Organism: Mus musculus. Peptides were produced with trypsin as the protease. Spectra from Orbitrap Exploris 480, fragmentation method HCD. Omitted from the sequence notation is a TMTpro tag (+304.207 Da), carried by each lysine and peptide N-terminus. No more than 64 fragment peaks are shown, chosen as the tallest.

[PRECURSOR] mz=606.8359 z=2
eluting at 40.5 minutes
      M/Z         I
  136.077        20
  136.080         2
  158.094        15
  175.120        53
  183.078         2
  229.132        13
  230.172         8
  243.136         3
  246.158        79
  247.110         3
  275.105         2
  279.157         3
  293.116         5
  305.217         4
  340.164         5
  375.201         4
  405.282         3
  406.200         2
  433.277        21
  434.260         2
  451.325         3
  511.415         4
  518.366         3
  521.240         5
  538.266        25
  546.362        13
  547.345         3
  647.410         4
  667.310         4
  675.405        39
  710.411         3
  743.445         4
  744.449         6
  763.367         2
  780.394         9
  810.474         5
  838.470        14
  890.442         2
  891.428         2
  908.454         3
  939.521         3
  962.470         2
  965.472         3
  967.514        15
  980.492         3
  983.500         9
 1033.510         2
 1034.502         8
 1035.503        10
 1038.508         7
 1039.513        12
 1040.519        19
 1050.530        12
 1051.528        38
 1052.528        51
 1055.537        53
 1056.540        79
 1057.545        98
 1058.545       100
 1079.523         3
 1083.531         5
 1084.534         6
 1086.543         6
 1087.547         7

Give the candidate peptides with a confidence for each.
QLEYEAR (firm, 99%)

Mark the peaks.
immonium Y = 136.077, y1-NH3 = 158.094, y1 = 175.120, y2-NH3 = 229.132, y2 = 246.158, cleaved tag = 305.217, y3 = 375.201, a1 = 405.282, internal LEY = 406.200, b1 = 433.277, a2 = 518.366, y4-NH3 = 521.240, y4 = 538.266, b2 = 546.362, a3 = 647.410, y5 = 667.310, b3 = 675.405, y6-NH3 = 763.367, y6 = 780.394, a4 = 810.474, b4 = 838.470, a5 = 939.521, b5 = 967.514

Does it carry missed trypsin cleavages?
Zero.

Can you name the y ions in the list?
y1, y2, y3, y4, y5 and y6.

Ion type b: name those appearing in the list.
b1, b2, b3, b4 and b5.

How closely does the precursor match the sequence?
m/z calculated: 606.8308. Resulting error: +8.4 ppm.